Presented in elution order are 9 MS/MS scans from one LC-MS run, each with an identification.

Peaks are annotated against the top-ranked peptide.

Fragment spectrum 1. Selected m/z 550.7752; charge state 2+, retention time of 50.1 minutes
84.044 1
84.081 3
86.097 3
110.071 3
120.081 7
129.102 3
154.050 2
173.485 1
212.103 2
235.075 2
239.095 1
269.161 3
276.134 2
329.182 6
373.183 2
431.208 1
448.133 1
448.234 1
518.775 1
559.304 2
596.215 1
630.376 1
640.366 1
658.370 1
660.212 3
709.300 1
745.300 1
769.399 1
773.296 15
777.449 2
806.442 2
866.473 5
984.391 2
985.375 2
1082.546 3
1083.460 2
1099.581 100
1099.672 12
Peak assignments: 269.161 [y2] | 866.473 [y7] | 235.075 [b2] | 518.775 [p-CH4SO^2] | 84.044 [immonium E-H2O] | 86.097 [immonium L/I] | 110.071 [immonium H]
Proposed peptide: SM(ox)EQQIVHL
P(correct): 0.90
Chemical formula: C46H77N13O16S; Error: +2.4 ppm; Share of listed intensity explained: 9%; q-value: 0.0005; Source protein: Protein diaphanous homolog 2 (DIAPH2, O60879); Neutral mass: 1099.536 Da

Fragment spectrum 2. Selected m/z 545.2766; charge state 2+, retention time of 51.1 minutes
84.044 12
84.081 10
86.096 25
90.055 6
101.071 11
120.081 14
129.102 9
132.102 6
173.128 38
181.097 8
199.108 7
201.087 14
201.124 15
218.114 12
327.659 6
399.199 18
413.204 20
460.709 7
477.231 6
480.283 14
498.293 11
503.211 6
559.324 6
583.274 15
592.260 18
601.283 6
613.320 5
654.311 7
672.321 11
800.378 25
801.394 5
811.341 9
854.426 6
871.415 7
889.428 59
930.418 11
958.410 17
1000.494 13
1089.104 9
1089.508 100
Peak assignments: 90.055 [y1] | 218.114 [y2] | 477.231 [y5] | 592.260 [y6] | 889.428 [y9] | 201.124 [b2] | 498.293 [b5] | 613.320 [b6] | 801.394 [b8] | 1000.494 [b10] | 201.087 [y2-NH3] | 871.415 [y9-H2O] | 480.283 [b5-H2O] | 854.426 [b9-H2O] | 173.128 [a2] | 181.097 [int PT-H2O] | 199.108 [int PT] | 413.204 [int PTVD] | 601.283 [int PTVDTS] | 84.044 [immonium Q-NH3] | 86.096 [immonium L/I] | 101.071 [immonium Q]
Proposed peptide: SLPTVDTSAQA
P(correct): 0.99
Chemical formula: C45H76N12O19; Error: +3.4 ppm; Share of listed intensity explained: 53%; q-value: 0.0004; Source protein: DNA excision repair protein ERCC-1 (ERCC1, P07992); Neutral mass: 1088.539 Da

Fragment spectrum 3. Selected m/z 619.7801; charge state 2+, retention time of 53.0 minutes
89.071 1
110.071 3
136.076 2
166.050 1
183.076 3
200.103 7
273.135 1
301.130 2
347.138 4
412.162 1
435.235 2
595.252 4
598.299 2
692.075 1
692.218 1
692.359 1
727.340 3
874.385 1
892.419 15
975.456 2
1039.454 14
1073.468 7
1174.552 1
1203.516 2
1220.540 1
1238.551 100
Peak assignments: 595.252 [y4] | 892.419 [y7] | 1039.454 [y8] | 200.103 [b2] | 347.138 [b3] | 1073.468 [b9] | 975.456 [y8-CH4SO] | 183.076 [b2-NH3] | 1238.551 [p] | 435.235 [int PTVH] | 598.299 [int PTVHY] | 727.340 [int PTVHYE] | 110.071 [immonium H] | 136.076 [immonium Y]
Proposed peptide: AQM(ox)PTVHYEF
P(correct): 0.90
Chemical formula: C56H79N13O17S; Error: +1.5 ppm; Share of listed intensity explained: 91%; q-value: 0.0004; Source protein: Actin-like protein 6A (ACTL6A, O96019); Neutral mass: 1237.546 Da

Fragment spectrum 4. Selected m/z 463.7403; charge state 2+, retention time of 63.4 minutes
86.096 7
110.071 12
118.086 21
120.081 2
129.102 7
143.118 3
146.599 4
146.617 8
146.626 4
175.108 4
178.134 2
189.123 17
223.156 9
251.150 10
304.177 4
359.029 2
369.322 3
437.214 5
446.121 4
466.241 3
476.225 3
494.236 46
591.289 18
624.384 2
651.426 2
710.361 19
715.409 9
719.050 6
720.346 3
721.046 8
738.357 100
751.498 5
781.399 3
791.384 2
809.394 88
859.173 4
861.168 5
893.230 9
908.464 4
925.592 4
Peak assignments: 118.086 [y1] | 189.123 [y2] | 251.150 [b2] | 437.214 [b4] | 494.236 [b5] | 591.289 [b6] | 738.357 [b7] | 809.394 [b8] | 304.177 [b3-H2O] | 476.225 [b5-H2O] | 720.346 [b7-H2O] | 791.384 [b8-H2O] | 223.156 [a2] | 466.241 [a5] | 710.361 [a7] | 781.399 [a8] | 86.096 [immonium L/I] | 110.071 [immonium H] | 120.081 [immonium F]
Proposed peptide: HLADGPFAV
P(correct): 0.99
Chemical formula: C43H63N11O12; Error: +0.3 ppm; Share of listed intensity explained: 79%; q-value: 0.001; Source protein: E3 ubiquitin-protein ligase HUWE1 (HUWE1, Q7Z6Z7); Neutral mass: 925.466 Da

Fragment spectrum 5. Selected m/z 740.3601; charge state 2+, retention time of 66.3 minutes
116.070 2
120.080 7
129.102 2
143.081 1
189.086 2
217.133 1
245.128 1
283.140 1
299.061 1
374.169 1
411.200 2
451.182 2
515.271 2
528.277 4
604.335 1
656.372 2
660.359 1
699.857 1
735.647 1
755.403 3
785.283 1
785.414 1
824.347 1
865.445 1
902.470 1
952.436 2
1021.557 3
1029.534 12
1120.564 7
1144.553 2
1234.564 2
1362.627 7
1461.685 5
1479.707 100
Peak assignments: 528.277 [y5] | 656.372 [y6] | 785.414 [y7] | 1029.534 [y9] | 515.271 [y9^2] | 1144.553 [y10] | 189.086 [b2] | 451.182 [b4] | 824.347 [b7] | 952.436 [b8] | 1234.564 [b11] | 1362.627 [b12] | 1479.707 [p] | 283.140 [int PAN] | 374.169 [int PFE] | 411.200 [int PANQ] | 120.080 [immonium F]
Proposed peptide: STFDPFEKPANQV
P(correct): 0.99
Chemical formula: C67H98N16O22; Error: +1.0 ppm; Share of listed intensity explained: 82%; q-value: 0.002; Source protein: Cyclin-dependent kinase 14 (CDK14, O94921); Neutral mass: 1478.706 Da

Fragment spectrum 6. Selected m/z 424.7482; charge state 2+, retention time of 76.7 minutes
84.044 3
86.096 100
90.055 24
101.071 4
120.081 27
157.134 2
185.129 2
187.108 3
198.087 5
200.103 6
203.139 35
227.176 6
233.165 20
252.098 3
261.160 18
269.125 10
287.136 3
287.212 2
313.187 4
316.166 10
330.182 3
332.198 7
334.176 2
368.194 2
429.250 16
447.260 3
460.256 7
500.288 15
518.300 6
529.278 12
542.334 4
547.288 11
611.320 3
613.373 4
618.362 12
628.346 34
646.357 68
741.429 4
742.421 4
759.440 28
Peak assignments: 90.055 [y1] | 203.139 [y2] | 261.160 [b2] | 332.198 [b3] | 460.256 [b4] | 547.288 [b5] | 646.357 [b6] | 759.440 [b7] | 185.129 [y2-H2O] | 529.278 [b5-H2O] | 628.346 [b6-H2O] | 741.429 [b7-H2O] | 742.421 [b7-NH3] | 233.165 [a2] | 618.362 [a6] | 187.108 [int SV] | 200.103 [int AQ] | 269.125 [int AQS-H2O] | 287.136 [int AQS] | 313.187 [int LAQ] | 84.044 [immonium Q-NH3] | 86.096 [immonium L/I] | 101.071 [immonium Q] | 120.081 [immonium F]
Proposed peptide: FLAQSVLA
P(correct): 0.99
Chemical formula: C40H65N9O11; Error: +1.8 ppm; Share of listed intensity explained: 84%; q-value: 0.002; Source protein: Collagen alpha-2(IV) chain (COL4A2, P08572); Neutral mass: 847.482 Da

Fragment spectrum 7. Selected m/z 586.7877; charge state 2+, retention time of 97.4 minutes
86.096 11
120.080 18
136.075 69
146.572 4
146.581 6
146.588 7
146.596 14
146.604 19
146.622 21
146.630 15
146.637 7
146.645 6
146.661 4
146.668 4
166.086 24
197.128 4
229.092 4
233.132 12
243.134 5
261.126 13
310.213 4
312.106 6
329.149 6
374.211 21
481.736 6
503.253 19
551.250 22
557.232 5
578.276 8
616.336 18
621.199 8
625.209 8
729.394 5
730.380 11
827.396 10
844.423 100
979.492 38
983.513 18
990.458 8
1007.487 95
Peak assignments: 166.086 [y1] | 329.149 [y2] | 557.232 [y4] | 261.126 [b2] | 374.211 [b3] | 503.253 [b4] | 616.336 [b5] | 730.380 [b6] | 844.423 [b7] | 1007.487 [b8] | 197.128 [b2-CH4SO] | 310.213 [b3-CH4SO] | 827.396 [b7-NH3] | 990.458 [b8-NH3] | 233.132 [a2] | 979.492 [a8] | 578.276 [p-NH3^2] | 229.092 [int NN] | 243.134 [int IE] | 86.096 [immonium L/I] | 120.080 [immonium F] | 136.075 [immonium Y]
Proposed peptide: M(ox)LIEINNYF
P(correct): 0.99
Chemical formula: C54H81N11O16S; Error: +2.1 ppm; Share of listed intensity explained: 74%; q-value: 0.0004; Source protein: Zinc transporter 6 (SLC30A6, Q6NXT4); Neutral mass: 1171.561 Da

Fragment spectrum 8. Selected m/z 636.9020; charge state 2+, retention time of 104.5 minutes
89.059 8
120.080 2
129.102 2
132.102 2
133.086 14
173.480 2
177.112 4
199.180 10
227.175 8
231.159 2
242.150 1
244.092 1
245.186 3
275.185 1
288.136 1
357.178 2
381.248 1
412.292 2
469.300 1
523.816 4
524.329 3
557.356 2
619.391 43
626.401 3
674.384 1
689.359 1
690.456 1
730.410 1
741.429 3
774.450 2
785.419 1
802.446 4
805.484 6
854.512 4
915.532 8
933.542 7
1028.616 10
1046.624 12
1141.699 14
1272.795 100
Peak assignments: 132.102 [y1] | 245.186 [y2] | 690.456 [y6] | 805.484 [y7] | 933.542 [y8] | 1046.624 [y9] | 523.816 [y9^2] | 227.175 [b2] | 730.410 [b6] | 915.532 [b8] | 1028.616 [b9] | 1141.699 [b10] | 199.180 [a2] | 1272.795 [p] | 357.178 [int IQD] | 412.292 [int KGLL] | 120.080 [immonium F]
Proposed peptide: LIIQDFKGLLL
P(correct): 0.99
Chemical formula: C62H105N13O15; Error: +3.2 ppm; Share of listed intensity explained: 64%; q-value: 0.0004; Source protein: Probable arginine--tRNA ligase, mitochondrial (RARS2, Q5T160); Neutral mass: 1271.789 Da

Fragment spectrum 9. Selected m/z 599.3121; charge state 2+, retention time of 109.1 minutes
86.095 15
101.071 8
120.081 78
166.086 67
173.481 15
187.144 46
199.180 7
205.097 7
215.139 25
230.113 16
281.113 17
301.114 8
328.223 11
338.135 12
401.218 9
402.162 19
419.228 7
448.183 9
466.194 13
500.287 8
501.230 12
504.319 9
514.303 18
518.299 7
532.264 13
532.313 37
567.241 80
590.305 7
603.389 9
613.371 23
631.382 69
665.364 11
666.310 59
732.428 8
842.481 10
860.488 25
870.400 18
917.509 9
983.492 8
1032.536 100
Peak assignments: 166.086 [y1] | 281.113 [y2] | 338.135 [y3] | 466.194 [y4] | 567.241 [y5] | 666.310 [y6] | 870.400 [y8] | 983.492 [y9] | 215.139 [b2] | 328.223 [b3] | 532.313 [b5] | 631.382 [b6] | 732.428 [b7] | 860.488 [b8] | 917.509 [b9] | 1032.536 [b10] | 448.183 [y4-H2O] | 514.303 [b5-H2O] | 613.371 [b6-H2O] | 842.481 [b8-H2O] | 187.144 [a2] | 504.319 [a5] | 603.389 [a6] | 590.305 [p-H2O^2] | 205.097 [int GF] | 230.113 [int TQ] | 301.114 [int QGD] | 402.162 [int TQGD] | 86.095 [immonium L/I] | 101.071 [immonium Q] | 120.081 [immonium F]
Proposed peptide: TLLGFVTQGDF
P(correct): 0.99
Chemical formula: C56H84N12O17; Error: +1.6 ppm; Share of listed intensity explained: 90%; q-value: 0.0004; Source protein: Ribonucleases P/MRP protein subunit POP1 (POP1, Q99575); Neutral mass: 1196.610 Da

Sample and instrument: Organism of origin: Homo sapiens. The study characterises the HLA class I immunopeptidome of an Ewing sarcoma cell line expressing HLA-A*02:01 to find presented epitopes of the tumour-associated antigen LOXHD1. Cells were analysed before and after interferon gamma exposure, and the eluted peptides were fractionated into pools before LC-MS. HLA-I complexes from SK-N-MC/HLA-A*02:01 cells were immunoprecipitated (bb7.2 then w6/32) and acid-eluted. Peptides were fractionated on monolithic C18 RP-HPLC into pools, then analysed label-free on an Orbitrap Fusion. Experimental condition: run type: fraction series; strain: SK-N-MC expressing HLA-A*02:01; material: cells; health: Ewing sarcoma; treatment: untreated; extract: HLA class I peptides (bb7.2 immunoprecipitation); fraction: 2. Note that the peptides were measured with no protease digestion. Spectra from Orbitrap Fusion.